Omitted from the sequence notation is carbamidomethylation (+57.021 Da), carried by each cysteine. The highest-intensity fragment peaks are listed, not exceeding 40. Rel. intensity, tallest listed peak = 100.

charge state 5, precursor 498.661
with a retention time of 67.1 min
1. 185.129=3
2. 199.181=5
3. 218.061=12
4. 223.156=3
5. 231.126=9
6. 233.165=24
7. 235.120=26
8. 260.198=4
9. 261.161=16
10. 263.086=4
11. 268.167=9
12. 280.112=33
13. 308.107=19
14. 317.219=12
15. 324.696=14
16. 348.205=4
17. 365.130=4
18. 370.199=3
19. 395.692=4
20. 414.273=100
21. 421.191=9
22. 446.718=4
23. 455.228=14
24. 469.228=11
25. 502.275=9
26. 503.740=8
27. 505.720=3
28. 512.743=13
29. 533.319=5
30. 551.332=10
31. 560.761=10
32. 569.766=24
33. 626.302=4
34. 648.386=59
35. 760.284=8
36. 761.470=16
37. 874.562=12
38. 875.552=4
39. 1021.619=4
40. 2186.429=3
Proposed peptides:
- KHIHNCFSNLGCFLLPHPGLK | 0.99
PTMs: only the fixed ones | Formula: C113H173N33O27S2 | Calculated mass: 2488.2620 Da | Cleavages seen: 12 of 20 | Species: Homo sapiens | Precursor neutral mass: 2488.269 Da
What each peak is: 414.27: y4, 648.39: y6, 280.11: internal CF-CO, 235.12: internal PH, 569.77: b9(2+), 233.17: internal FL-CO, 308.11: internal CF, 261.16: internal FL, 761.47: y7, 324.70: y6(2+), 512.74: b8(2+), 317.22: y3, 218.06: internal GC, 874.56: y8, 469.23: b7(2+), 551.33: y5, 560.76: b9-H2O(2+), 421.19: internal CFL, 502.28: internal PHPGL, 268.17: internal PGL, 503.74: b8-H2O(2+), 365.13: internal GCF, 1021.62: y9, 348.21: internal LPH, 260.20: y2, 395.69: b6(2+)

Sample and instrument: The sample analysed here came from Homo sapiens. The study compares the global phosphoproteomes of two patient-matched colon cancer cell lines, SW480 (primary tumour) and SW620 (lymph node metastasis), to find constitutive signalling changes linked to metastasis. Three replicate samples (A, B, C) were fractionated and enriched for phosphopeptides by IMAC or TiO2, with non-enriched peptide runs also acquired. The sample: material: cultured colon cancer cells; method: Q Exactive LC-MS/MS. Protease used: trypsin. Which fragmentation method? HCD.